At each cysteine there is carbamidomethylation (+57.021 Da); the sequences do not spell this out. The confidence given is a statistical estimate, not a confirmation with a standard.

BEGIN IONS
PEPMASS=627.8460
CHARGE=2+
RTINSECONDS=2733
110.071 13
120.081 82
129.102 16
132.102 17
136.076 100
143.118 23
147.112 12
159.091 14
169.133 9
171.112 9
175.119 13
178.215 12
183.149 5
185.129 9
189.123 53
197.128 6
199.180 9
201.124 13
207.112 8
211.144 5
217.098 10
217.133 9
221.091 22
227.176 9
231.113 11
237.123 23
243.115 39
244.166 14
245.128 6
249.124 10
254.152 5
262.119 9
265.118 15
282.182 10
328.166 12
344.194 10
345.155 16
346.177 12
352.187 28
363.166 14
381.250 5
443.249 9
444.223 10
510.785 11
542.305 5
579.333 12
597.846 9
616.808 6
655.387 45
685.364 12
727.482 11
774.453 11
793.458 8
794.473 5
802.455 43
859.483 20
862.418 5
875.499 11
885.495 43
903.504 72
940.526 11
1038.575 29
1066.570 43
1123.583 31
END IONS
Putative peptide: GQSRLIFTYGL
Est. probability: 99%
Alternatives: none
Formula: C58H91N15O16 | Monoisotopic mass: 1253.6768 Da | Share of listed intensity explained: 62% | Neutral mass: 1253.677 Da | Cleavage: one end was not made by the enzyme | Residues whose order the peaks leave open: G1-L5
Peak identities: 136.076 = immonium Y | 120.081 = immonium F | 903.504 = b8 | 189.123 = y2 | 655.387 = b6 | 1066.570 = b9 | 802.455 = b7 | 885.495 = b8-18 | 1123.583 = b10 | 1038.575 = a9 | 352.187 = y3 | 237.123 = int TY-28 | 221.091 = int YG | 132.102 = y1 | 265.118 = int TY | 875.499 = a8 | 231.113 = int FT-18 | 774.453 = a7 | 249.124 = int FT | 443.249 = b8-18(2+) | 199.180 = int LI-28 | 227.176 = int LI | 171.112 = y2-18 | 542.305 = b5

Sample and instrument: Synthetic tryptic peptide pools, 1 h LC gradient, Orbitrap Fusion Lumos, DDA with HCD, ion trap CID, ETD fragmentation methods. Conditions of this sample: run type: standard; material: synthetic tryptic peptide pool. Fragmentation | HCD. Sample: chemically synthesised peptides.